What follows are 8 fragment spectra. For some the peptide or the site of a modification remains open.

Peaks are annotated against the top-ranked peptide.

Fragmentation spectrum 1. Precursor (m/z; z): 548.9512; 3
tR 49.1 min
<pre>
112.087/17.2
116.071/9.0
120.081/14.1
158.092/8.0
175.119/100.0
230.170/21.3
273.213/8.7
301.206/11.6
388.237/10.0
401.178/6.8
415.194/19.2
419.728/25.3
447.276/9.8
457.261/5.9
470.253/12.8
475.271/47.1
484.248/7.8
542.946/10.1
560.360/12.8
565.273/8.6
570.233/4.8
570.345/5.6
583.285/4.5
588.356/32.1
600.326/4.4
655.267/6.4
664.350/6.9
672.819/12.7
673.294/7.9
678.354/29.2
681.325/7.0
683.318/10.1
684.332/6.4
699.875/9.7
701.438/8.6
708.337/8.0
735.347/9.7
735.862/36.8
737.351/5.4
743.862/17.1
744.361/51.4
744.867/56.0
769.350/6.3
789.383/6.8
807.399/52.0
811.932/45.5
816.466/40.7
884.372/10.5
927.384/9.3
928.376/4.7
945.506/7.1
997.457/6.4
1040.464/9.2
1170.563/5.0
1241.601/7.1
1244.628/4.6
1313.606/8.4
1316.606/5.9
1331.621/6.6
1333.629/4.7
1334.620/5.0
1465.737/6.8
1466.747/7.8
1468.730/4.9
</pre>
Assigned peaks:
m/z 112.087: imm. R-NH3
m/z 120.081: imm. F
m/z 158.092: y1-NH3
m/z 175.119: y1
m/z 230.170: cleaved tag
m/z 273.213: a1
m/z 301.206: b1
m/z 388.237: b2
m/z 401.178: y3-NH3
m/z 447.276: a3
m/z 457.261: b3-H2O
m/z 475.271: b3
m/z 542.946: p-H2O^3
m/z 560.360: a4
m/z 565.273: y4
m/z 570.345: b4-H2O
m/z 588.356: b4
m/z 672.819: y11^2
m/z 678.354: y5
m/z 701.438: b5
m/z 789.383: y6-H2O
m/z 807.399: y6
m/z 927.384: y7-NH3
m/z 1040.464: y8-NH3
m/z 1170.563: y9
Top hit: [TMT6plex]-ASSIIDELFQDR with a sodium ion in place of a proton (+21.982 Da); the site is not settled
Reliability: highly likely

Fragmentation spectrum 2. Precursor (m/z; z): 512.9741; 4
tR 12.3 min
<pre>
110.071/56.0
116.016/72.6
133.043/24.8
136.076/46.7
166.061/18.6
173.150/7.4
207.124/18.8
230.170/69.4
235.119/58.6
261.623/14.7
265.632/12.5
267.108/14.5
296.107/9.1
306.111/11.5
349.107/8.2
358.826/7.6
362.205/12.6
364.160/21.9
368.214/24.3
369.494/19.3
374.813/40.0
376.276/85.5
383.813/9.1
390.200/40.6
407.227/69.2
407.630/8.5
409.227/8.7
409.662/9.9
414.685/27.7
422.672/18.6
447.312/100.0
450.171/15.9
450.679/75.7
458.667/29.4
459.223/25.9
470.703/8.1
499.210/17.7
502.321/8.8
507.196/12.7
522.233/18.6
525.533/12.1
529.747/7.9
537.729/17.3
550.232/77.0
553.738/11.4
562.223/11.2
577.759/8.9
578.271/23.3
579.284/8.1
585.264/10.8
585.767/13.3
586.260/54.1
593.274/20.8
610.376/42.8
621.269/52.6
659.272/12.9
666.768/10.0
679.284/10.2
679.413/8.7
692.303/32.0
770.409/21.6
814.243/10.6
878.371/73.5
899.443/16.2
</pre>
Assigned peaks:
m/z 110.071: imm. H
m/z 133.043: imm. C(cam)
m/z 136.076: imm. Y
m/z 207.124: int. PH-CO
m/z 230.170: cleaved tag
m/z 235.119: int. PH
m/z 358.826: y6^3
m/z 362.205: a1
m/z 376.276: y1
m/z 390.200: b1
m/z 447.312: y2
m/z 522.233: a2
m/z 537.729: y6^2
m/z 550.232: b2
m/z 586.260: y7^2
m/z 593.274: a3
m/z 610.376: y3
m/z 621.269: b3
m/z 679.284: y9^2
m/z 692.303: b4
m/z 770.409: y4
m/z 878.371: b6
Top hit: [TMT6plex]-C[Carbamidomethyl]C[Carbamidomethyl]AAADPHEC[Carbamidomethyl]YAK[TMT6plex] and a calcium ion in place of two protons (+37.947 Da), position not fixed by the fragments
Reliability: highly likely

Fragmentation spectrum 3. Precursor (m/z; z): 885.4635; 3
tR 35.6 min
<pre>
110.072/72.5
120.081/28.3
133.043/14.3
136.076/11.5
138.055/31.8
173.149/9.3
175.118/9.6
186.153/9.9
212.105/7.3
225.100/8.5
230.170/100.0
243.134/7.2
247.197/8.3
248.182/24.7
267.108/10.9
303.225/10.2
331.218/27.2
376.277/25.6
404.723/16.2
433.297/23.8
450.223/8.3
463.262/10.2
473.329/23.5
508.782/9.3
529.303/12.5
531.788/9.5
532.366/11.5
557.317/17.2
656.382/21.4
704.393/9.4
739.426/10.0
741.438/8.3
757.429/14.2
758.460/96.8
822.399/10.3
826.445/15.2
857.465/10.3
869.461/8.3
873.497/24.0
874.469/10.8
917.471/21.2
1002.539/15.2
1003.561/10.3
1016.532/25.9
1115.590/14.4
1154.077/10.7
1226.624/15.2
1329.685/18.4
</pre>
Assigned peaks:
m/z 110.072: imm. H
m/z 133.043: imm. C(cam)
m/z 225.100: int. SH
m/z 230.170: cleaved tag
m/z 267.108: int. HE
m/z 303.225: a1
m/z 331.218: b1
m/z 376.277: y1
m/z 557.317: b3
m/z 656.382: b4
m/z 739.426: b5-H2O
m/z 741.438: y4-NH3
m/z 757.429: b5
m/z 758.460: y4
m/z 869.461: y13^2
m/z 873.497: y5
m/z 917.471: b6
m/z 1002.539: y6
m/z 1016.532: b7
m/z 1115.590: b8
m/z 1154.077: y18-NH3^2
m/z 1226.624: y8
m/z 1329.685: b10
Top hit: [TMT6plex]-TPEVTC[Carbamidomethyl]VVVDVSHEDPE[Carbamidomethyl]VK[TMT6plex]
Reliability: about even

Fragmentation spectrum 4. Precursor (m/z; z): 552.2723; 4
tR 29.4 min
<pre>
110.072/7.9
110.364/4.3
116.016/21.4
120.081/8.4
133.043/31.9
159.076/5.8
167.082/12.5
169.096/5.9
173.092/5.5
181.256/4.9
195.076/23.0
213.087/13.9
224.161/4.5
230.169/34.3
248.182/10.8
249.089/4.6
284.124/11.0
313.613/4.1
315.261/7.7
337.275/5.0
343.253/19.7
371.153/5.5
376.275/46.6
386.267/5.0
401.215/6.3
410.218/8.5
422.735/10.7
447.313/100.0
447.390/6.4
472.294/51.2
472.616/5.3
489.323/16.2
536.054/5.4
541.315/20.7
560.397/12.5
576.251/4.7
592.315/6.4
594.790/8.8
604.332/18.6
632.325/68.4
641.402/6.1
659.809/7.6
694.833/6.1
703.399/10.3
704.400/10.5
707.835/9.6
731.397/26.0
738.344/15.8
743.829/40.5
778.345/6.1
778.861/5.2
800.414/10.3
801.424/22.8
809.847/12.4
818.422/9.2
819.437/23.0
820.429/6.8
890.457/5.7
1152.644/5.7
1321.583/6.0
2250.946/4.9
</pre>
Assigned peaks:
m/z 133.043: imm. C(cam)
m/z 159.076: int. SA
m/z 224.161: y2^2
m/z 230.169: cleaved tag
m/z 315.261: a1
m/z 343.253: b1
m/z 376.275: y1
m/z 447.313: y2
m/z 472.294: b2
m/z 560.397: y3
m/z 594.790: y8^2
m/z 604.332: a3
m/z 632.325: b3
m/z 694.833: y10^2
m/z 703.399: y4-NH3
m/z 731.397: b4
m/z 738.344: y11^2
m/z 778.861: y12-H2O^2
m/z 800.414: b5-H2O
m/z 818.422: b5
Top hit: [TMT6plex]-IEC[Carbamidomethyl]VSAETTEDC[Carbamidomethyl]IAK[TMT6plex] plus a sodium ion in place of a proton (+21.982 Da), site not determined
Reliability: highly likely

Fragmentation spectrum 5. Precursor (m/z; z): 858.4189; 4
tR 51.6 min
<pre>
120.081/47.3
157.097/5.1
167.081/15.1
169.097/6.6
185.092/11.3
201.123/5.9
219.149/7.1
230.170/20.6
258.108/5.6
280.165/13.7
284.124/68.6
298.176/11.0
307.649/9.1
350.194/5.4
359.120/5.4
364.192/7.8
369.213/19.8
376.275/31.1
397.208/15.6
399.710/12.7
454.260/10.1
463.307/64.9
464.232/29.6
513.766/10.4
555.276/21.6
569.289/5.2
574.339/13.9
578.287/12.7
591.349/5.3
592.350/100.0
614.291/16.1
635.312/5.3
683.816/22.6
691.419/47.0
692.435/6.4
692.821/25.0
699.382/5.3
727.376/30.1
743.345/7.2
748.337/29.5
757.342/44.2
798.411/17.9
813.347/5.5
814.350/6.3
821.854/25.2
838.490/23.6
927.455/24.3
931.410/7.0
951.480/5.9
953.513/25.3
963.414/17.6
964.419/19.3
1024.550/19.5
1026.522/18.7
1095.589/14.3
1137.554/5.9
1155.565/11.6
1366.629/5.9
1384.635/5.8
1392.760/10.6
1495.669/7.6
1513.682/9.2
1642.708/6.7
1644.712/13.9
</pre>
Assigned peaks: none
Top hit: no confident match

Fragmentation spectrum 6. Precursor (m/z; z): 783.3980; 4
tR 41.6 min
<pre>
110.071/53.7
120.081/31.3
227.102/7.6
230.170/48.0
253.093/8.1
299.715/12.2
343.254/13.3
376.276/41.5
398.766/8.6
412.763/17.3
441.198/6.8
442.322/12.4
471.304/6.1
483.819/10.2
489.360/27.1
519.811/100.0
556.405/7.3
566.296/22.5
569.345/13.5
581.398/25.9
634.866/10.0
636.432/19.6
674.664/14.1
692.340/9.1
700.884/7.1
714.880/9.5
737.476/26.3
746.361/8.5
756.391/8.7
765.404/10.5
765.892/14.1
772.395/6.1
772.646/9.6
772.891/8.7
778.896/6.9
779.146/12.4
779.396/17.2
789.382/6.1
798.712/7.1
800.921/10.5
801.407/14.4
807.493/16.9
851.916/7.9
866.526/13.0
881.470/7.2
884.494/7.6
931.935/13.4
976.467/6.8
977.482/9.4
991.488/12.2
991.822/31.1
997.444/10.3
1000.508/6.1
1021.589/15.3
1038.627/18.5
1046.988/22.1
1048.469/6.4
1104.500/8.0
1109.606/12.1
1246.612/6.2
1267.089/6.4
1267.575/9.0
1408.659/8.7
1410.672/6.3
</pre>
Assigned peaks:
m/z 110.071: imm. H
m/z 120.081: imm. F
m/z 227.102: int. PE
m/z 230.170: cleaved tag
m/z 253.093: int. HD
m/z 299.715: b3^2
m/z 343.254: b1
m/z 376.276: y1
m/z 412.763: b5^2
m/z 441.198: int. PEVD
m/z 442.322: b2
m/z 489.360: y2
m/z 519.811: b7^2
m/z 566.296: y7^2
m/z 569.345: b8^2
m/z 581.398: b3-NH3
m/z 634.866: b9^2
m/z 636.432: y3
m/z 692.340: y9^2
m/z 714.880: b10^2
m/z 737.476: y4
m/z 765.404: b11^2
m/z 778.896: p-H2O^4
m/z 779.146: p-NH3^4
m/z 779.396: p-NH3^4 iso1
m/z 798.712: b18^3
m/z 800.921: b12^2
m/z 807.493: b5-NH3
m/z 851.916: y12^2
m/z 866.526: y5
m/z 931.935: y13^2
m/z 991.488: b15-H2O^2
m/z 997.444: y14^2
m/z 1000.508: b15^2
m/z 1021.589: b7-NH3
m/z 1046.988: y15^2
m/z 1104.500: y16^2
m/z 1246.612: y8
m/z 1267.089: y19^2
Top hit: [TMT6plex]-LVRPEVDVMC[Carbamidomethyl]TAFHDNEETFLK[TMT6plex], carrying a sodium ion in place of a proton (+21.982 Da) at an undetermined site
Reliability: highly likely

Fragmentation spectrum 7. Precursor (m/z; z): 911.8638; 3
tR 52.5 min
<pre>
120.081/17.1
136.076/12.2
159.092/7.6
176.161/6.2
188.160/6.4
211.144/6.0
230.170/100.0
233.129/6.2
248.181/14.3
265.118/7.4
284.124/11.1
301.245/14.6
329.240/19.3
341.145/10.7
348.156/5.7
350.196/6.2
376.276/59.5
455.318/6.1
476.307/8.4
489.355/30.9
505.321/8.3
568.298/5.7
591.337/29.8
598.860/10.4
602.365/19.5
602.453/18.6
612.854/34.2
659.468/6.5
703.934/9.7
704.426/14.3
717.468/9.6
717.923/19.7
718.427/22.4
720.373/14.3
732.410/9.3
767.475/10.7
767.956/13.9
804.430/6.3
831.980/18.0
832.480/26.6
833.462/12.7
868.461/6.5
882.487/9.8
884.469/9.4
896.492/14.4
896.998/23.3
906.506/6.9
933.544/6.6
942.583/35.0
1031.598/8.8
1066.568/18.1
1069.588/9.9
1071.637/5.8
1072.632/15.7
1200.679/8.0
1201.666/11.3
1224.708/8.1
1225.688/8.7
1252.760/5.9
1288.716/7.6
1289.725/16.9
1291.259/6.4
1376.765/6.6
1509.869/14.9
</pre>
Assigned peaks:
m/z 120.081: imm. F
m/z 211.144: int. PL
m/z 230.170: cleaved tag
m/z 301.245: a1
m/z 329.240: b1
m/z 341.145: int. PQN[Deamidated]
m/z 376.276: y1
m/z 455.318: int. K[TMT6plex]P
m/z 476.307: b2
m/z 489.355: y2
m/z 568.298: int. PLVEE
m/z 591.337: b3
m/z 602.453: y3
m/z 612.854: b6^2
m/z 717.468: y4
m/z 717.923: b8^2
m/z 718.427: b8^2 iso1
m/z 720.373: b4
m/z 831.980: b10^2
m/z 832.480: b10^2 iso1
m/z 896.492: b11^2
m/z 896.998: b11^2 iso1
m/z 942.583: y6
m/z 1066.568: b14^2
m/z 1071.637: y7
m/z 1200.679: y8
m/z 1224.708: b6
m/z 1509.869: y11
Top hit: [TMT6plex]-VFDEFK[TMT6plex]PLVEEPQN[Deamidated]LIK[TMT6plex]
Reliability: almost certain
Modifications: a TMT 6/10/11-plex tag on the N-terminus, a TMT 6/10/11-plex tag on K6, deamidation on N14 and a TMT 6/10/11-plex tag on K17
Mass error: +3.2 ppm
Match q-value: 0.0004

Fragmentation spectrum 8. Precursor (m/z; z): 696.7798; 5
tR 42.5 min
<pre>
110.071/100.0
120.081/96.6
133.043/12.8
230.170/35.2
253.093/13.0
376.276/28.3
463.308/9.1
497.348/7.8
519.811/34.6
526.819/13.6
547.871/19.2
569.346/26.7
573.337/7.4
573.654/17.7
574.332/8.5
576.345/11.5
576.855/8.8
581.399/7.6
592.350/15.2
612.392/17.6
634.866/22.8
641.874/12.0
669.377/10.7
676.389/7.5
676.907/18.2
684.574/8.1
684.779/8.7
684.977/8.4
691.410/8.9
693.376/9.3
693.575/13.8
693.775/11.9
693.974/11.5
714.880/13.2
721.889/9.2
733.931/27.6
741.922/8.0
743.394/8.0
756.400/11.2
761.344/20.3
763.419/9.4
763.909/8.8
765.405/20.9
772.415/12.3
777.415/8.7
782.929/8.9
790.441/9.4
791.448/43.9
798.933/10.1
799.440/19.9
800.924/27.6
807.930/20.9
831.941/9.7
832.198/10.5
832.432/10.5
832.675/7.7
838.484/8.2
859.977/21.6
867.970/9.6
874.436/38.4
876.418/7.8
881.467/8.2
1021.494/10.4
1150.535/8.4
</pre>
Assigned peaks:
m/z 110.071: imm. H
m/z 120.081: imm. F
m/z 230.170: cleaved tag
m/z 253.093: int. HD
m/z 376.276: y1
m/z 497.348: y4^2
m/z 519.811: b7^2
m/z 547.871: y5^2
m/z 569.346: b8^2
m/z 573.654: y10^3
m/z 581.399: b3-NH3
m/z 612.392: y6^2
m/z 634.866: b9^2
m/z 676.907: y7^2
m/z 693.376: p-NH3^5
m/z 693.575: p-NH3^5 iso1
m/z 693.775: p-NH3^5 iso2
m/z 693.974: p-NH3^5 iso3
m/z 721.889: b10^2
m/z 733.931: y8^2
m/z 772.415: b11^2
m/z 782.929: y9-NH3^2
m/z 791.448: y9^2
m/z 798.933: b12-H2O^2
m/z 807.930: b12^2
m/z 859.977: y10^2
m/z 881.467: b13^2
Top hit: [TMT6plex]-LVRPEVDVMC[Propionamide]TAFHDNEETFLK[TMT6plex]K[TMT6plex]
Reliability: highly likely
Modifications: a TMT 6/10/11-plex tag on the N-terminus, propionamide on C10, a TMT 6/10/11-plex tag on K22 and a TMT 6/10/11-plex tag on K23
Mass error: +1.9 ppm
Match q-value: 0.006

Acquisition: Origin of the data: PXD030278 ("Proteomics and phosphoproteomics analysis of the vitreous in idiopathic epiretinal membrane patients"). Material from Homo sapiens was analysed. Conditions of this sample: material: vitreous humor. Cleaved with trypsin. MS instrument: Orbitrap Exploris 480 | fragmentation: HCD.